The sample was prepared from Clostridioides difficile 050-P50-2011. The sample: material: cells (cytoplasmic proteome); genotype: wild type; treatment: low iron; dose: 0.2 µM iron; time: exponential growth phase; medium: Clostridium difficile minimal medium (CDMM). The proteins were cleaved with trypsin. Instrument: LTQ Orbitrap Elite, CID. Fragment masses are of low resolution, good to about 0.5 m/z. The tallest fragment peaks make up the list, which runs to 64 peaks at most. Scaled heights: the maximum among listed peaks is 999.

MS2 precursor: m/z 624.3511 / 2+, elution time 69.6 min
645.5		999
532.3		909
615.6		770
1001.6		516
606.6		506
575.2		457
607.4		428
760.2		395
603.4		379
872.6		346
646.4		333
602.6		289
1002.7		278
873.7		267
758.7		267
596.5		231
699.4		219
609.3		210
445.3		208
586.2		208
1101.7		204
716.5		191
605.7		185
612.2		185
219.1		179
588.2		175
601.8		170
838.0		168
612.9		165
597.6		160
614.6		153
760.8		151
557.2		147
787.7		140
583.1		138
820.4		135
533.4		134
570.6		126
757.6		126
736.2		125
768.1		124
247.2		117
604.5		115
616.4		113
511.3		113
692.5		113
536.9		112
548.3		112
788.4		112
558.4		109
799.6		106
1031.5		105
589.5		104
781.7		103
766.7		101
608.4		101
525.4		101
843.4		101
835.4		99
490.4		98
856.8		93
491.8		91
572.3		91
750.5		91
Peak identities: 219.1 a2, 247.2 b2, 445.3 y4, 490.4 b4, 532.3 y5, 533.4 y5 isotope, 575.2 y10++, 603.4 b5, 604.5 b5 isotope, 615.6 precursor-H2O++, 645.5 y6, 646.4 y6 isotope, 699.4 b6-NH3, 716.5 b6, 872.6 y8, 1001.6 y9, 1002.7 y9 isotope, 1101.7 b10
Plausible peptides:
#1 VFENLLSNIAK, 99%
PTMs: none
Theoretical neutral mass: 1246.6921 Da
Mass error: -3.6 ppm
Matched intensity: 46%
Precursor neutral mass: 1246.688 Da
Order not fixed by the main ion series: N8-A10